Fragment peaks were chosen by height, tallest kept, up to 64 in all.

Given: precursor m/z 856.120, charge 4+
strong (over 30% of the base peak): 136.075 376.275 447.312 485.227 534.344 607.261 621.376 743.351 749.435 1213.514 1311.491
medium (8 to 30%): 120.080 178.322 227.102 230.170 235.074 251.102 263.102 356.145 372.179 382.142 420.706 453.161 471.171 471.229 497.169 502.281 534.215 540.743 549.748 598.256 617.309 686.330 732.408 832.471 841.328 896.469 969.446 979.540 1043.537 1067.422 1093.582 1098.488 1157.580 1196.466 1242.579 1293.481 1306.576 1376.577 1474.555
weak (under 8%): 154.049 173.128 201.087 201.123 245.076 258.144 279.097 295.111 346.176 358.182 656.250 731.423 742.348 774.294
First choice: (tmt)-GTGGDS(ph)GPEEDYLSLGAEAC(mmts)NFM(ox)QSSAK(tmt), almost certain
Intensity explained: 73% | Bonds covered: 16 of 27 | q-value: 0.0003 | Species: Mus musculus
Explained peaks:
b7-H3PO4+: 743.351
y4+: 621.376
b11+: 1311.491
y3+: 534.344
immonium Y: 136.075
y5+: 749.435
b11-H3PO4+: 1213.514
y2+: 447.312
y1+: 376.275
y6-CH4SO+: 832.471
y6+: 896.469
b6-H3PO4+: 686.330
b5+: 617.309
b9-H3PO4+: 969.446
y5-NH3+: 732.408
immonium F: 120.080
b9+: 1067.422
PEED internal: 471.171
y7-CH4SO+: 979.540
y7+: 1043.537
b12-H3PO4+: 1376.577
PE internal: 227.102
cleaved tag: 230.170
b12+: 1474.555
b10+: 1196.466
b7+: 841.328
b10-H3PO4+: 1098.488
DY-CO internal: 251.102
b4+: 502.281
y9-CH4SO+: 1242.579
y9+: 1306.576
y8-CH4SO+: 1093.582
b11-H2O+: 1293.481
y8+: 1157.580
PEE internal: 356.145
FM(ox) internal: 295.111
y5-H2O+: 731.423
SLG internal: 258.144
AE internal: 201.087
ED internal: 245.076
LS-CO internal: 173.128
DY internal: 279.097
LS internal: 201.123

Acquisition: Organism: Mus musculus. Experimental condition: strain: C57BL/6J; material: quadriceps muscle; extract: TiO2 phosphopeptide enrichment (acetyl-lysine flow-through); sex: female; mixed groups: young, aged, aged + Corylin, pooled reference. The protease here was trypsin. Acquisition was done on Orbitrap Fusion Lumos.